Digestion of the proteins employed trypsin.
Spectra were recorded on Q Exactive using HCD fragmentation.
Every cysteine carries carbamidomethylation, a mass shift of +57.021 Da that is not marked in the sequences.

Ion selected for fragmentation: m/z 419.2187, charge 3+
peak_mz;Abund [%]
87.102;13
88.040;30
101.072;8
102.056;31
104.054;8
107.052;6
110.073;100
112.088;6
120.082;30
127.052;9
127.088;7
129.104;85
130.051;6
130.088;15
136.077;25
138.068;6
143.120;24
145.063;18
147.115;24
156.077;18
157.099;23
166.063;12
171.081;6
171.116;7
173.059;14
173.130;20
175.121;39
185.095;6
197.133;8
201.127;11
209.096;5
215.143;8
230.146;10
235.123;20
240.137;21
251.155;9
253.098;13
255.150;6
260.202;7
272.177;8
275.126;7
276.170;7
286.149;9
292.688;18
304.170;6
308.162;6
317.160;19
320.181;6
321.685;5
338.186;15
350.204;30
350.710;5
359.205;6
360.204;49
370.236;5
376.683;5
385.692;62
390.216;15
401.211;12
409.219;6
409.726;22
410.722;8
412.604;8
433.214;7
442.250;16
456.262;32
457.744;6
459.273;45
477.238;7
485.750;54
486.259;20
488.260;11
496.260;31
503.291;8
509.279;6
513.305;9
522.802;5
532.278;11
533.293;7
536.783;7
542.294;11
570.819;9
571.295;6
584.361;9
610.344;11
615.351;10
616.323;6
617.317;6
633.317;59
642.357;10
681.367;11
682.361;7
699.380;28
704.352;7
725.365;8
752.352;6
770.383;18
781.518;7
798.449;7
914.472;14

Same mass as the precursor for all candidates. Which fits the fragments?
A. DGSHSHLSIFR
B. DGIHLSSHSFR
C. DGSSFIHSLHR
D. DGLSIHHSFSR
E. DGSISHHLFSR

Which one? D, DGLSIHHSFSR. The matched b and y ions number 3 for A, 7 for B, 3 for C, 11 for D and 4 for E.

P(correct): 99%
Labelled peaks: Imm-H = 110.073; y6++ = 385.692; y5 = 633.317; y8++ = 485.750; y1 = 175.121; y4 = 496.260; a1 = 88.040; Imm-F = 120.082; b5 = 486.259; y5++ = 317.160; y6 = 770.383; a2 = 145.063; internal SIH = 338.186; b2 = 173.059; y9++ = 542.294; y8-NH3++ = 477.238; y9-H2O++ = 533.293; y3 = 409.219; y6-H2O = 752.352; Imm-R-NH3 = 112.088; y5-H2O++ = 308.162; y6-H2O++ = 376.683